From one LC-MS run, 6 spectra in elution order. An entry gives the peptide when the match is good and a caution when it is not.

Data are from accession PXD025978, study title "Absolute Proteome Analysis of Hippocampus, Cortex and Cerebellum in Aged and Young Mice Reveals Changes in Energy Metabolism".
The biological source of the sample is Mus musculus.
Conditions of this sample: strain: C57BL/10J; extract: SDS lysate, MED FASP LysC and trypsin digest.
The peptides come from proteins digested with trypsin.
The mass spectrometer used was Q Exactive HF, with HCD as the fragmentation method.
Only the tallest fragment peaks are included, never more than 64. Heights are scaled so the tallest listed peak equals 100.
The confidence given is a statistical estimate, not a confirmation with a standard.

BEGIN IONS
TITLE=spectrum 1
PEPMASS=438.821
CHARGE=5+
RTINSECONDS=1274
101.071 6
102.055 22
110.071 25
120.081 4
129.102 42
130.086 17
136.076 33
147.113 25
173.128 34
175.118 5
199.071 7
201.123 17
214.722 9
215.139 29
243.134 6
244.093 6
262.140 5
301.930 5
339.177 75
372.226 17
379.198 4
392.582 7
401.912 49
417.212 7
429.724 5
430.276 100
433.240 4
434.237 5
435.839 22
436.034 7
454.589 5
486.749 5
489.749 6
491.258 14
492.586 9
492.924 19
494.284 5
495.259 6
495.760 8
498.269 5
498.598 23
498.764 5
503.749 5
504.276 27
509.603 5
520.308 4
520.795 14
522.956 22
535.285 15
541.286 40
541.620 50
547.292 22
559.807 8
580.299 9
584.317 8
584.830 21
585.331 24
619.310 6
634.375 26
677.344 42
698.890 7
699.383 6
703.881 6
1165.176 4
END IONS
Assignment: none found

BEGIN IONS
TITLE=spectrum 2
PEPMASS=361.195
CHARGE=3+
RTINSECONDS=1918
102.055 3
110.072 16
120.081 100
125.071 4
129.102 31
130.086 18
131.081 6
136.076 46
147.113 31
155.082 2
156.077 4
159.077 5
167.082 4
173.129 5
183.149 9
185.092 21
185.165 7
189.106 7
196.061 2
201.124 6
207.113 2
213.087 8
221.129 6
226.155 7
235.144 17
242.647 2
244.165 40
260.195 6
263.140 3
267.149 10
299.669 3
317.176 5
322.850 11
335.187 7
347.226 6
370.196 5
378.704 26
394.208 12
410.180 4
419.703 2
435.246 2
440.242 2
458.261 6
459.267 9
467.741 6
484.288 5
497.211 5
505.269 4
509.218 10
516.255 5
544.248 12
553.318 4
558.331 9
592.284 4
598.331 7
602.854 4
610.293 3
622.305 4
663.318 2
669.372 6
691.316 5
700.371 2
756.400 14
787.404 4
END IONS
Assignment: DPLSANHSLK (0.90)
Modifications: none; Order taken from the database: none
Peak assignments: 110.072 (Imm-H), 129.102 (y1-H2O), 130.086 (y1-NH3), 147.113 (y1), 185.092 (a2), 213.087 (b2), 242.647 (y4^2), 260.195 (y2), 299.669 (y5^2), 322.850 (y9^3), 335.187 (y6^2), 347.226 (y3), 378.704 (y7^2), 410.180 (internal-SANH), 435.246 (y8^2), 484.288 (y4), 598.331 (y5), 669.372 (y6), 756.400 (y7)

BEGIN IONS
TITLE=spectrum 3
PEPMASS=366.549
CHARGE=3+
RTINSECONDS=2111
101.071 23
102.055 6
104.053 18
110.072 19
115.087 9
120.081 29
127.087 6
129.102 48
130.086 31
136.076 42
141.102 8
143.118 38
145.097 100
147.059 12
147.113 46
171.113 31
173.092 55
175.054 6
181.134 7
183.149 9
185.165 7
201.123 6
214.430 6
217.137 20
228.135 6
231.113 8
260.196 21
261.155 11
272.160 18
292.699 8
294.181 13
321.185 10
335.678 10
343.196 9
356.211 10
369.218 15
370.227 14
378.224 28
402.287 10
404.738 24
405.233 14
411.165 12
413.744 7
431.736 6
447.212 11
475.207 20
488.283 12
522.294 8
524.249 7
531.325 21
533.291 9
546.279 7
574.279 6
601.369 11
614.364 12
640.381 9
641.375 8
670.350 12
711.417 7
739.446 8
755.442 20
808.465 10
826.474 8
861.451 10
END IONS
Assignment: unidentified

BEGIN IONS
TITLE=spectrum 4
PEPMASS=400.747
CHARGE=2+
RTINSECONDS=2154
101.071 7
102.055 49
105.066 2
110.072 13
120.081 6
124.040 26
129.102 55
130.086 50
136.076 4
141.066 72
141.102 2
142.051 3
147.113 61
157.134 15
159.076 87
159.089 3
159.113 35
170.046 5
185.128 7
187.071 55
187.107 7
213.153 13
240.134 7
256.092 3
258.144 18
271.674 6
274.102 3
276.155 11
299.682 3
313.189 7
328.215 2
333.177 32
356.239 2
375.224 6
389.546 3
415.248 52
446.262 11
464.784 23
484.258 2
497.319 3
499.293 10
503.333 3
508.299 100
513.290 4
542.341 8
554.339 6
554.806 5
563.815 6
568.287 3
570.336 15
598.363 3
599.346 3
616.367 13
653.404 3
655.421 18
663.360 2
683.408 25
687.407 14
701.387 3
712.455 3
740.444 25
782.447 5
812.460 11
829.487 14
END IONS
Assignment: LAQLVEK (0.90)
Modifications: none; Order taken from the database: none
Peak assignments: 101.071 (Imm-Q), 102.055 (Imm-E), 129.102 (y1-H2O), 130.086 (y1-NH3), 147.113 (y1), 157.134 (a2), 185.128 (b2), 258.144 (y2-H2O), 276.155 (y2), 299.682 (y5-H2O^2), 313.189 (b3), 375.224 (y3), 599.346 (y5-NH3), 616.367 (y5), 687.407 (y6)

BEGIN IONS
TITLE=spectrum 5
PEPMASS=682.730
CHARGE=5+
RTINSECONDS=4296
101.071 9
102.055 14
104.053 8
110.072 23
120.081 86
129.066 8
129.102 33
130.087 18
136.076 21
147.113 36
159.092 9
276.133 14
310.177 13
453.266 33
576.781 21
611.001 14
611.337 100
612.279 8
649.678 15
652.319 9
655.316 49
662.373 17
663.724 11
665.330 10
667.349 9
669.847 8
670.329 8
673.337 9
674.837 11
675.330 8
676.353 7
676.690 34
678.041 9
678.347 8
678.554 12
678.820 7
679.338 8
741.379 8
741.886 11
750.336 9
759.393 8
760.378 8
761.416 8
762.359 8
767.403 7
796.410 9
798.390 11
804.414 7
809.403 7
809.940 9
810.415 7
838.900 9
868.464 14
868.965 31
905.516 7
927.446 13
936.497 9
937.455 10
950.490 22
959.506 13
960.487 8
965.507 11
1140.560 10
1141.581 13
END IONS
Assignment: not identified

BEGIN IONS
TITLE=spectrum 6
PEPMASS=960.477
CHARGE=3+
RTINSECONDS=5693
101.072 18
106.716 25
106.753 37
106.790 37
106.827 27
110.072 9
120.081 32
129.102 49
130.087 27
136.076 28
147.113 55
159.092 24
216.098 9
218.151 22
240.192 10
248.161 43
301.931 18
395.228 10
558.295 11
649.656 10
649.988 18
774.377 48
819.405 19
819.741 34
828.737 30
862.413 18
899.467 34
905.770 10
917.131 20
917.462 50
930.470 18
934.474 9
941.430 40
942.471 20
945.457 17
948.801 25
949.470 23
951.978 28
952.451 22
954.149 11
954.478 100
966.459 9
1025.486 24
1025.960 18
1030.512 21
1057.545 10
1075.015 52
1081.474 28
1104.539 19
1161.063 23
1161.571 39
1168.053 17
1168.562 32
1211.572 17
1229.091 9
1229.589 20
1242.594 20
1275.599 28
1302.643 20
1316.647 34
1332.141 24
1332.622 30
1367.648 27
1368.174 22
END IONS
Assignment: no confident match